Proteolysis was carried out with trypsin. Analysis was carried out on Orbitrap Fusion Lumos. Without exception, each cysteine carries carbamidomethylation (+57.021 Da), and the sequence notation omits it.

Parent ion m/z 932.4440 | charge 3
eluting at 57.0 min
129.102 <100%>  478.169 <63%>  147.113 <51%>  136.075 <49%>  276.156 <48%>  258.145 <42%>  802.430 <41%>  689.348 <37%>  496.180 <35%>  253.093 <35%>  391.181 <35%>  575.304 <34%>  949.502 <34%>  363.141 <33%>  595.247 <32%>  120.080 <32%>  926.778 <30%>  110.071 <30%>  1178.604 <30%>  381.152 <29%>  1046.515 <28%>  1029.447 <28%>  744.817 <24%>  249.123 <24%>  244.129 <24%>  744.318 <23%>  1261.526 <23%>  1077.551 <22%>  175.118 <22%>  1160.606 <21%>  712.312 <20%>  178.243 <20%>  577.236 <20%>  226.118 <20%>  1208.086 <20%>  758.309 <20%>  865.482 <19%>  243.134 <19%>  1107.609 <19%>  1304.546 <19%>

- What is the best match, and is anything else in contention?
  ENHDVYM[+15.9949]QLDKDLTQFLNALDEK, probability 99%

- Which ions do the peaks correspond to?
  129.102 [y1-H2O] | 478.169 [b4-H2O] | 147.113 [y1] | 136.075 [immonium Y] | 276.156 [y2] | 258.145 [y2-H2O] | 802.430 [y7] | 689.348 [y6] | 496.180 [b4] | 253.093 [int. HD] | 391.181 [y3] | 575.304 [y5] | 949.502 [y8] | 363.141 [b3-H2O] | 595.247 [b5] | 120.080 [immonium F] | 926.778 [parent-NH3+++] | 110.071 [immonium H] | 1178.604 [y10] | 381.152 [b3] | 244.129 [int. DK] | 1261.526 [b10] | 1077.551 [y9] | 1160.606 [y10-H2O] | 577.236 [b5-H2O] | 1208.086 [y20++] | 758.309 [b6]

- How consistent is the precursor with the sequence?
  Using the theoretical m/z of 932.4446, one obtains an error of -0.6 ppm.